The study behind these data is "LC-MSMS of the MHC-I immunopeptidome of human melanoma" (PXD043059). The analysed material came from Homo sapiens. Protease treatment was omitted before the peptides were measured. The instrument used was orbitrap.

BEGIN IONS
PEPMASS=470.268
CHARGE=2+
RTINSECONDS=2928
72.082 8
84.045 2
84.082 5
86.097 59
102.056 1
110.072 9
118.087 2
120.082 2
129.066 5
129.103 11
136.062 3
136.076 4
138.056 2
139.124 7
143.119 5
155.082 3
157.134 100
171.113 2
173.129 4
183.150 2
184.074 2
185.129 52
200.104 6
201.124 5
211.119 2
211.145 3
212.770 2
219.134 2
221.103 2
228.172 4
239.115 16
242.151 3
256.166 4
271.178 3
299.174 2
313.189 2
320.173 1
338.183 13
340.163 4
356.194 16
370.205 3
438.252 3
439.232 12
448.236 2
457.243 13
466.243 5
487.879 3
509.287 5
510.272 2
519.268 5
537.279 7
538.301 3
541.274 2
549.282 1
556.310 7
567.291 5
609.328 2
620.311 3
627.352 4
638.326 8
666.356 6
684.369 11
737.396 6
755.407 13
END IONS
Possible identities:
* ALAGAVTHTV, probability 99%
Formula: C41H70N12O13; Bond coverage: 8 of 9; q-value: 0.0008; Organism: Homo sapiens
Assignments: 72.082 -> V immonium, 86.097 -> L/I immonium, 110.072 -> H immonium, 118.087 -> y_1, 129.066 -> internal-AG, 143.119 -> internal-AV-CO, 157.134 -> a_2, 171.113 -> internal-AV, 185.129 -> b_2, 200.104 -> internal-AGA, 201.124 -> y_2-H2O, 211.119 -> internal-TH-CO, 219.134 -> y_2, 221.103 -> internal-TH-H2O, 228.172 -> a_3, 239.115 -> internal-TH, 242.151 -> internal-LAG, 256.166 -> b_3, 299.174 -> internal-AGAV, 313.189 -> b_4, 338.183 -> y_3-H2O, 340.163 -> internal-THT, 356.194 -> y_3, 439.232 -> y_4-H2O, 457.243 -> y_4, 538.301 -> y_5-H2O, 556.310 -> y_5, 627.352 -> y_6, 666.356 -> y_7-H2O, 684.369 -> y_7, 737.396 -> y_8-H2O, 755.407 -> y_8